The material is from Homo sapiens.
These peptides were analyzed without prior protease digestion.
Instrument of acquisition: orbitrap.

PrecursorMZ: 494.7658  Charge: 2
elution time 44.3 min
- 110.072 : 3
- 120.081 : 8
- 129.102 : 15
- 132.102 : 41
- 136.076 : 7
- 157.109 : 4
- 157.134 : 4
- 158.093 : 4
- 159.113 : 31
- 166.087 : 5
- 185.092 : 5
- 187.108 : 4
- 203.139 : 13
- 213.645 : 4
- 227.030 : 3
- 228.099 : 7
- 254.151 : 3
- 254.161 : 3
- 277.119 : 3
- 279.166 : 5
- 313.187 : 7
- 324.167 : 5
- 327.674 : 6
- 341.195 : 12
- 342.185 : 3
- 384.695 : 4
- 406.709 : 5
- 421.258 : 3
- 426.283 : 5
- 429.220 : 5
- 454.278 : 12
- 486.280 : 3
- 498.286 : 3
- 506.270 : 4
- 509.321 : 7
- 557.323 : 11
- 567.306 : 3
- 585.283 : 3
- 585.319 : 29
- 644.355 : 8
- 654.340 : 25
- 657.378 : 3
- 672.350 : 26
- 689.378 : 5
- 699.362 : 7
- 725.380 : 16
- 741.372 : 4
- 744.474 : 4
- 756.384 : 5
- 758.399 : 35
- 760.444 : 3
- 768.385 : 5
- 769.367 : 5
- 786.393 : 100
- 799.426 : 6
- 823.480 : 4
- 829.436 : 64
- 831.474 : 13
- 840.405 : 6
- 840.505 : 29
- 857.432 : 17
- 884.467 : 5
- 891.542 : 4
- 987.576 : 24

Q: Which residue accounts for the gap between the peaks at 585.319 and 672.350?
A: It works out to 87.031, which fits serine (S) (residue mass 87.032).

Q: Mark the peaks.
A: 786.393: b7, 829.436: a8, 132.102: y1, 758.399: a7, 585.319: b5, 672.350: b6, 654.340: b6-H2O, 857.432: b8, 203.139: y2, 341.195: b3, 454.278: b4, 557.323: a5, 644.355: a6, 699.362: internal PRLMSN, 840.405: b8-NH3, 327.674: b6-H2O 2+, 324.167: b3-NH3, 429.220: b8 2+, 426.283: a4, 769.367: b7-NH3, 884.467: y8-NH3, 185.092: b2, 768.385: b7-H2O, 384.695: b7-H2O 2+, 567.306: b5-H2O, 254.161: internal PR, 498.286: internal PRLM

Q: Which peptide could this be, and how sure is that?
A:
1. SPRLMSNAL (confidence 99%)

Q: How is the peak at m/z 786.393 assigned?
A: The ion b7 accounts for m/z 786.393: the first 7 residues (SPRLMSN), charge 1+.